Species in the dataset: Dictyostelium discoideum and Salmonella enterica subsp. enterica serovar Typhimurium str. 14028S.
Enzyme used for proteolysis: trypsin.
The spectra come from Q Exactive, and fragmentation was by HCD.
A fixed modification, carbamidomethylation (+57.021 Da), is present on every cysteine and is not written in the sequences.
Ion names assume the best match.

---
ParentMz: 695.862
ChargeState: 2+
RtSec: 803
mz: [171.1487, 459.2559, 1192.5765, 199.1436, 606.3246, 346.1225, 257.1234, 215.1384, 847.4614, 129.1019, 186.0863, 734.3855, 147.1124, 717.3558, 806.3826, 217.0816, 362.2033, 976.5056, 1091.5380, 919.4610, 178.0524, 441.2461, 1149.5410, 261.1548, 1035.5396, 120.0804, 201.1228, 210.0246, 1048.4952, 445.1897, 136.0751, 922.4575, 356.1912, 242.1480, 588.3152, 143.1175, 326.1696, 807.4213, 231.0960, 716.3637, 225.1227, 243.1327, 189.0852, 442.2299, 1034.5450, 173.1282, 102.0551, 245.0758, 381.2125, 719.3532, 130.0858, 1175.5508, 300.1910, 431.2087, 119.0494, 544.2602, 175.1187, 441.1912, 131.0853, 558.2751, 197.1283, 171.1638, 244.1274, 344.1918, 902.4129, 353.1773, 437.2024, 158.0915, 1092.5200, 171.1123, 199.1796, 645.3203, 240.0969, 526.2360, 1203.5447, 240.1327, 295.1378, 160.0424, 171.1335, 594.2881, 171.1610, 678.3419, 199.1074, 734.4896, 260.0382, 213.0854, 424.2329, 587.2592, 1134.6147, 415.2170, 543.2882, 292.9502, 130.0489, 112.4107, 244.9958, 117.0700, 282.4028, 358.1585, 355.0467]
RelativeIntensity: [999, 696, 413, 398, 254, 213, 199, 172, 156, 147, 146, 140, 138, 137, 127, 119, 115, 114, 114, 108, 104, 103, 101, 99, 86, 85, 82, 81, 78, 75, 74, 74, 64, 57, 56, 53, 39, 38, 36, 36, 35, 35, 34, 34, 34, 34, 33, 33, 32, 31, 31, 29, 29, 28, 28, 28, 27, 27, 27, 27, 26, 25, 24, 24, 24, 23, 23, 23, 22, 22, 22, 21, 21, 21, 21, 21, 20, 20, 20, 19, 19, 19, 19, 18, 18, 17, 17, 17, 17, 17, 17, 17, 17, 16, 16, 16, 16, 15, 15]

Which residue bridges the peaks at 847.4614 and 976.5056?
Here the gap is 129.0442, a match for glutamate (E) with its residue mass of 129.0426.

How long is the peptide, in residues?
12 amino acid residues.

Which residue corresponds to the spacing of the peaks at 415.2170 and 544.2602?
The observed gap, 129.0432, agrees with the residue mass of glutamate (E), 129.0426.

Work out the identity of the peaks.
{"y1 +K": 147.1124, "y2 +N": 261.1548, "y3 +T": 362.2033, "y4 +P": 459.2559, "y5 +F": 606.3246, "y6 +Q": 734.3855, "y7 +I": 847.4614, "y7²⁺": 424.2329, "y8 +E": 976.5056, "y9 +D": 1091.5380, "y10 +T": 1192.5765, "b2 +VV": 199.1436, "b3 +T": 300.1910, "b4 +D": 415.2170, "b5 +E": 544.2602, "y1-H2O": 129.1019, "y1-NH3": 130.0858, "y2-NH3": 244.1274, "y3-H2O": 344.1918, "y4-H2O": 441.2461, "y4-NH3": 442.2299, "y5-H2O": 588.3152, "y6-H2O": 716.3637, "y6-NH3": 717.3558, "y10-NH3": 1175.5508, "a2": 171.1487, "internal PT-CO": 171.1123, "internal VT-CO": 173.1282, "internal TD-CO": 189.0852, "internal PT": 199.1074, "internal VT": 201.1228, "internal EI-CO": 215.1384, "internal TD": 217.0816, "internal EI-H2O": 225.1227, "internal IQ": 242.1480, "internal EI": 243.1327, "internal DE": 245.0758, "internal TDE": 346.1225, "internal DEI": 358.1585, "internal VTDE": 445.1897, "imm E": 102.0551, "imm F": 120.0804}

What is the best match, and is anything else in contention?
VVTDEIQFPTNK (prob. 99%)

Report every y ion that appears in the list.
y1, y2, y3, y4, y5, y6, y7, y8, y9 and y10.

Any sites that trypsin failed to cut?
No.

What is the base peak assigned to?
The identity of the m/z 171.1487 peak is a2: the first 2 residues (VV), charge 1+, minus CO.